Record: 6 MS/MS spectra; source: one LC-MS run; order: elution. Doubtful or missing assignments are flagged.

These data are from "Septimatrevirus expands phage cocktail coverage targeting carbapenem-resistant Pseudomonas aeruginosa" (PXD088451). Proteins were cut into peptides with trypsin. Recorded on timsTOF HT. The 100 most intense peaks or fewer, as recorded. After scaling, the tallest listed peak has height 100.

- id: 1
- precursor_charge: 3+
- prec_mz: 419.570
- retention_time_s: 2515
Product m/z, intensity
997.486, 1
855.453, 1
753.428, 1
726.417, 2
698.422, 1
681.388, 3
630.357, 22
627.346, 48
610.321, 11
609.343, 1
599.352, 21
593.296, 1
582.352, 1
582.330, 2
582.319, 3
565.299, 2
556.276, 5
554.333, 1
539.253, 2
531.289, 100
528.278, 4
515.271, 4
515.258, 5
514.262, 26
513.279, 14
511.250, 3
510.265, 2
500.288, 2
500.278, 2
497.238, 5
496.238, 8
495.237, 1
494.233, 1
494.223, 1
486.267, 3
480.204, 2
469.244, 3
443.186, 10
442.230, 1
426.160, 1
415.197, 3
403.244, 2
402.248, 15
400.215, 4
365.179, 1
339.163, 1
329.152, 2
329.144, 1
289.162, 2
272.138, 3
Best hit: VK[Carbamidomethyl]DNLVELNR [0.40]; or [Carbamidomethyl]-VKDNLVELNR [0.30]
The site of the modification is ambiguous.
Peak labels under the best match: 289.162 [y2]; 402.248 [y3]; 531.289 [y4]; 630.357 [y5]; 400.215 [b3]; 514.262 [b4]; 627.346 [b5]; 726.417 [b6]; 855.453 [b7]; 272.138 [y2-17]; 513.279 [y4-18]; 610.321 [b5-17]; 486.267 [a4]; 599.352 [a5]; 698.422 [a6]; 415.197 [internal-K[Carbamidomethyl]DN]; 442.230 [internal-DNLV]; 528.278 [internal-K[Carbamidomethyl]DNL]; 515.271 [b4 isotope]

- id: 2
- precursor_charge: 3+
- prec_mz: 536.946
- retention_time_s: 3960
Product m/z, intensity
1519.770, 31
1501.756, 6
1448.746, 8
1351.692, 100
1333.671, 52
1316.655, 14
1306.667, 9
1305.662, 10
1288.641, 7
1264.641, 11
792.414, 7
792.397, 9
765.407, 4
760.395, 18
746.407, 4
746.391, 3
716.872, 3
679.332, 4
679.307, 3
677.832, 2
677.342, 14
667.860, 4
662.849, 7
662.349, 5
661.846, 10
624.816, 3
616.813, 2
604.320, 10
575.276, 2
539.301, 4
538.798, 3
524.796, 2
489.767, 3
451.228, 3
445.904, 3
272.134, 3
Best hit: DRPFYIK[Carbamidomethyl]VMGSPAA [0.70]
Peak labels: 272.134 [b2]; 679.332 [b5]; 792.397 [b6]; 538.798 [b8^2+]; 604.320 [b9^2+]; 1264.641 [b10]; 1351.692 [b11]; 1448.746 [b12]; 1519.770 [b13]; 760.395 [b13^2+]; 1333.671 [b11-18]; 1501.756 [b13-18]; 539.301 [b8^2+ isotope]

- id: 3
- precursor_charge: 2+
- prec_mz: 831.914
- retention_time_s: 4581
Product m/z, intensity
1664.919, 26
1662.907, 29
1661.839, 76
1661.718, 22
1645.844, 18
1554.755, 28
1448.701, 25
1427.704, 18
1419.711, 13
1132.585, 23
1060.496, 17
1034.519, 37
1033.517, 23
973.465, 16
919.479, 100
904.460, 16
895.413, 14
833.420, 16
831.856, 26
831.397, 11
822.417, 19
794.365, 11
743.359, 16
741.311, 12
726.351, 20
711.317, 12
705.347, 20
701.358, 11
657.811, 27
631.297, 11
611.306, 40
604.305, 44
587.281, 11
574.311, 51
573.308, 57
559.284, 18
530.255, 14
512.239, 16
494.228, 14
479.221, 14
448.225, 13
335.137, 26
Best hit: ELTADVNPTFNWVR with an M+1 precursor [0.80]
Peak labels: 822.417 [y6]; 919.479 [y7]; 1033.517 [y8]; 1132.585 [y9]; 1419.711 [y12]; 530.255 [b5]; 743.359 [b7]; 701.358 [y12-18^2+]; 512.239 [b5-18]; 611.306 [b6-18]; 1661.839 [p]; 1034.519 [y8 isotope]

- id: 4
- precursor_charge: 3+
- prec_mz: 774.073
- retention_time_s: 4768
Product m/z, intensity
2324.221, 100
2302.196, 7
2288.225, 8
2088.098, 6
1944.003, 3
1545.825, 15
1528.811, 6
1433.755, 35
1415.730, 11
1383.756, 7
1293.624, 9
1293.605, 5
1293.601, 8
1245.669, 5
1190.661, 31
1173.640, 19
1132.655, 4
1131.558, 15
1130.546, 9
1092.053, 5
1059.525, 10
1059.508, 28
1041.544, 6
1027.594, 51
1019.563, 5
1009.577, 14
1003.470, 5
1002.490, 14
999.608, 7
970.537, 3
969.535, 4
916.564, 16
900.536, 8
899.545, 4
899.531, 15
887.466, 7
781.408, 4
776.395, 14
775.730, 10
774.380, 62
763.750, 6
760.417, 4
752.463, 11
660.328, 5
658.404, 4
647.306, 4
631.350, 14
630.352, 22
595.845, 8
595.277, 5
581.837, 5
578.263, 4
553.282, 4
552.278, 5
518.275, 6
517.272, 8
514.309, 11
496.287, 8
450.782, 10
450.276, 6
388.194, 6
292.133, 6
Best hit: QIKPTLAFQYAGDLPVYATSH [0.90]
Modified residues: none
Peak labels: 578.263 [y5]; 887.466 [y8]; 1002.490 [y9]; 1059.508 [y10]; 1130.546 [y11]; 1293.605 [y12]; 647.306 [y12^2+]; 752.463 [b7]; 899.531 [b8]; 450.276 [b8^2+]; 1027.594 [b9]; 514.309 [b9^2+]; 1190.661 [b10]; 1433.755 [b13]; 1009.577 [b9-18]; 1173.640 [b10-17]; 1415.730 [b13-18]; 1528.811 [b14-18]; 900.536 [b8 isotope]

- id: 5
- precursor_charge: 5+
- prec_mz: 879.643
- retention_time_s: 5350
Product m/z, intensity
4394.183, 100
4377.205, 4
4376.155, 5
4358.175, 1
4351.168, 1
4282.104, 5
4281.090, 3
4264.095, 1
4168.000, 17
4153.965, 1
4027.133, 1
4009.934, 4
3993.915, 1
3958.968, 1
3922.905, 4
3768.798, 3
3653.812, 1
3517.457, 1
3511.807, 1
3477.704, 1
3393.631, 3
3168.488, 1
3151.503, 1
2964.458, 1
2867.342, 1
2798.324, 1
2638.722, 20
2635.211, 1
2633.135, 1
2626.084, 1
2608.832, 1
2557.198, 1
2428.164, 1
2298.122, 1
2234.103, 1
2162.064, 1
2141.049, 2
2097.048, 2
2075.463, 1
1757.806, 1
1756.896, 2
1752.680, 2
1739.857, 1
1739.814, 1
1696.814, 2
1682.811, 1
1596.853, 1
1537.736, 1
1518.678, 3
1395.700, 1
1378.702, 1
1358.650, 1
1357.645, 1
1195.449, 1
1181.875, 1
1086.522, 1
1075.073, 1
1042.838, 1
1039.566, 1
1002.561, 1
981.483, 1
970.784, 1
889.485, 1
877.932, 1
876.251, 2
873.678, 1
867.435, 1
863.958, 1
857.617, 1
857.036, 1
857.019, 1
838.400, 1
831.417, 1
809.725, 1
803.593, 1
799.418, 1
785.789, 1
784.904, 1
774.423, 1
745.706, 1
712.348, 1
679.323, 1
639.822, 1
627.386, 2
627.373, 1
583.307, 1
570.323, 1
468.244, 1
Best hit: LLGTSPK[Carbamidomethyl]GFNATGEHETISYHEELESIQEHIFDPLLER [0.15]; or LLGTSPKGFNATGEH[Carbamidomethyl]ETISYHEELESIQEHIFDPLLER [0.05]; or LLGTSPKGFNATGEHETISYH[Carbamidomethyl]EELESIQEHIFDPLLER [0.05]
The site of the modification is ambiguous.
Peak labels under the best match: 627.386 [y5]; 889.485 [y7]; 1002.561 [y8]; 570.323 [y9^2+]; 1596.853 [y13]; 2097.048 [y17]; 2234.103 [y18]; 2964.458 [y24]; 3922.905 [y33]; 4009.934 [y34]; 4168.000 [y36]; 4281.090 [y37]; 2141.049 [y37^2+]; 857.019 [y37^5+]; 1696.814 [b16]; 2298.122 [b21]; 809.725 [b22^3+]; 2798.324 [b25]; 1042.838 [b28^3+]; 1378.702 [y11-18]; 4264.095 [y37-17]; 2867.342 [b26-18]; 4394.183 [p]; 4282.104 [y37 isotope]

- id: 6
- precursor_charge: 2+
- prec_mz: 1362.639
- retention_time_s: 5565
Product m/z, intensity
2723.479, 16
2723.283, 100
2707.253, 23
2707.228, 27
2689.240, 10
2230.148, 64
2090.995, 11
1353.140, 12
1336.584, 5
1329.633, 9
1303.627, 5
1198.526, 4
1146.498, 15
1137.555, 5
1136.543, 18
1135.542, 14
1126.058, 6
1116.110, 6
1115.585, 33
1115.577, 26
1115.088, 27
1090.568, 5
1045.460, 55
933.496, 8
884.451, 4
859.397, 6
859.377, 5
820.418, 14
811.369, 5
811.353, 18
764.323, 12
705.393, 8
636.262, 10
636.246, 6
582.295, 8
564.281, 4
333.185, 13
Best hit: TYGFLNDPNLPAFQTPPSQGWSTAD [0.90]
Modified residues: none
Peak labels: 636.262 [y6]; 764.323 [y7]; 1045.460 [y10]; 1146.498 [y11]; 582.295 [b5]; 811.369 [b7]; 1135.542 [b10]; 1303.627 [b12]; 564.281 [b5-18]; 1136.543 [b10 isotope]; 1137.555 [b10 2nd isotope]